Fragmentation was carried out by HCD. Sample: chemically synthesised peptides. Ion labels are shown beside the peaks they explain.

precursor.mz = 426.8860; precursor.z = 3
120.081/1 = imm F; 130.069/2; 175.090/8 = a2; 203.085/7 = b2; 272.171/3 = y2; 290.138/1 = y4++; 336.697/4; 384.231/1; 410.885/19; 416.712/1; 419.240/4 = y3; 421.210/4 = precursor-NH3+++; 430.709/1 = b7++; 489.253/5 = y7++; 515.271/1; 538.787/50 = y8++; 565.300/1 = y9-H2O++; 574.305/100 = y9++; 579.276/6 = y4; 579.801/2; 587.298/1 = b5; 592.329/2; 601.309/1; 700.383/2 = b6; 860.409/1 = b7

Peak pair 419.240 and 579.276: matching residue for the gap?
The spacing of 160.036 matches cysteine (C) with carbamidomethylation, whose residue mass is 160.031.

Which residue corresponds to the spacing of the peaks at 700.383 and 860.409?
It works out to 160.026, which fits cysteine (C) with carbamidomethylation (residue mass 160.031).

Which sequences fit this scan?
MAVRELC(cam)FPR [0.99]

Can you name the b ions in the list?
b2, b5, b6 and b7.

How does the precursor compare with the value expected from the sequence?
The m/z calculates to 426.8864, so the error is -0.9 ppm.

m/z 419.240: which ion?
The peak at m/z 419.240 is assigned to y3, which represents the last 3 residues (FPR), charge 1+.

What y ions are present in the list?
y2, y3, y4, y7, y8 and y9.